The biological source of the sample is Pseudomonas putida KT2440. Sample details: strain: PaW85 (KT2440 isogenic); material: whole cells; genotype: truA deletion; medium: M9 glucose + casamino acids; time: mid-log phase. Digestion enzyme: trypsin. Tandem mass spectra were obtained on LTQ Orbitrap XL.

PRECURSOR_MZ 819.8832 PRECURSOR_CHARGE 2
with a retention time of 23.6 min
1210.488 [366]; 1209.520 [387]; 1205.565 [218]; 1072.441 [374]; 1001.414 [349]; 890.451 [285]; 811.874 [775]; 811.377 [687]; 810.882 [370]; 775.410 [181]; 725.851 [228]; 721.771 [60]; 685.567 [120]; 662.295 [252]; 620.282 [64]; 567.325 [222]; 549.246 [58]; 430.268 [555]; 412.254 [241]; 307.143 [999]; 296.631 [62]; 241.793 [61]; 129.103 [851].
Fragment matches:
129.103	y1-H2O
307.143	y2
412.254	b4-H2O
430.268	b4
549.246	y4
567.325	b5
620.282	y5
725.851	y12++
775.410	b7
810.882	precursor-H2O++
811.377	precursor-NH3++
811.874	precursor-NH3++ isotope
890.451	b8
1001.414	y8
1072.441	y9
1209.520	y10
Hits:
#1 STKLHAHDEANQC(cam)K (confidence 99%)
Modifications: carbamidomethylation on C13; Calculated mass: 1637.7580 Da; Bonds covered: 9 of 13; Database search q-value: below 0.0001; Source protein: Small ribosomal subunit protein uS17 (rpsQ, Q88QM6); Taxon: Pseudomonas putida; Neutral mass: 1637.752 Da; Order not shown by the fragments: S1-T2, K3-L4, N11-Q12, C13-K14